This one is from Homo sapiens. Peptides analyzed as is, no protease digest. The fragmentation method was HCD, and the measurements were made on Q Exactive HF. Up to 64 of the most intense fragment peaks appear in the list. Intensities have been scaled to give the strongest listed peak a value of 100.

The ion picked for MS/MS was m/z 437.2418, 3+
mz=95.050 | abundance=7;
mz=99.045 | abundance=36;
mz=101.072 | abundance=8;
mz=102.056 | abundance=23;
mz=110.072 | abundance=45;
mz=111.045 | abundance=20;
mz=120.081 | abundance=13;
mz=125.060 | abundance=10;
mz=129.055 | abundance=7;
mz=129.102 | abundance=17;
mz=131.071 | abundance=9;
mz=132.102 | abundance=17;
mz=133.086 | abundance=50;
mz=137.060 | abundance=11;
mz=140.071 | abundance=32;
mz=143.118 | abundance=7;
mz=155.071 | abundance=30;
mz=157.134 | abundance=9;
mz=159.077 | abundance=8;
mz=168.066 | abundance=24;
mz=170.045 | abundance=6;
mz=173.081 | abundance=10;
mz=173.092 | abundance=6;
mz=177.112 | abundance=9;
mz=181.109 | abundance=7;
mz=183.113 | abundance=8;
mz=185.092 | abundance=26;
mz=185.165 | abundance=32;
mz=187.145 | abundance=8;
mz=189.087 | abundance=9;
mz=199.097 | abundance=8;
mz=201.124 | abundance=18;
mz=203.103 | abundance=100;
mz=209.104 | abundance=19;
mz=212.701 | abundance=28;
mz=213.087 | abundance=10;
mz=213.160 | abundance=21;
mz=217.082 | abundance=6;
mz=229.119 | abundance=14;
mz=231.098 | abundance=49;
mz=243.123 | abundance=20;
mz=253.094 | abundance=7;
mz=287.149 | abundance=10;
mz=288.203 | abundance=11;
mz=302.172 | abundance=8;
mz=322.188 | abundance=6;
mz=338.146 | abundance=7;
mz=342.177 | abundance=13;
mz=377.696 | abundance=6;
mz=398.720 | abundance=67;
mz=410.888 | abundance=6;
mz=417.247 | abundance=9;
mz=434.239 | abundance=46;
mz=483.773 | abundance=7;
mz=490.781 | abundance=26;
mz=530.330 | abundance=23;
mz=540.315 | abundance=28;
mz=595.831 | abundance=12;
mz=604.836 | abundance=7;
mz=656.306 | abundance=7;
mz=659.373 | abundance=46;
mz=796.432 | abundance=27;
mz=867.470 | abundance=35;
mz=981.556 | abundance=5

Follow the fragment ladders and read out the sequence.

The precursor ion at m/z 437.2418 carries charge 3+, so its neutral mass is 1308.704 Da.

Stepping through the y ions from the C-terminus, beginning from water plus a proton (19.018):
y1 132.102: +113.084 = L/I
y2 288.203: +156.101 = R
y3 417.247: +129.044 = E
y4 530.330: +113.083 = L/I
y5 659.373: +129.043 = E
y6 796.432: +137.059 = H
y7 867.470: +71.038 = A
Interval from the last y ion to the full peptide (MH+): 442.24 = an open gap

Result: [442.24 Da]AHELERL, incomplete where a mass is shown. Each L may be isoleucine.

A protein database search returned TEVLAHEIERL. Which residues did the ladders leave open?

442.24 Da is TEVL, whose residues add up to 442.243.
Total: 1308.704 Da calculated, 1308.704 Da from the precursor.

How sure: 99%
Ions assigned: 132.102: y1, 288.203: y2, 417.247: y3, 530.330: y4, 659.373: y5, 796.432: y6, 398.720: y6++, 867.470: y7, 434.239: y7++, 490.781: y8++, 540.315: y9++, 604.836: y10++, 231.098: b2, 595.831: y10-H2O++, 213.087: b2-H2O, 203.103: a2, 302.172: a3, 181.109: internal AH-CO, 185.165: internal VL-CO, 201.124: internal EV-CO, 209.104: internal AH, 213.160: internal VL, 229.119: internal EV, 322.188: internal LAH, 338.146: internal AHE, 102.056: Imm-E, 110.072: Imm-H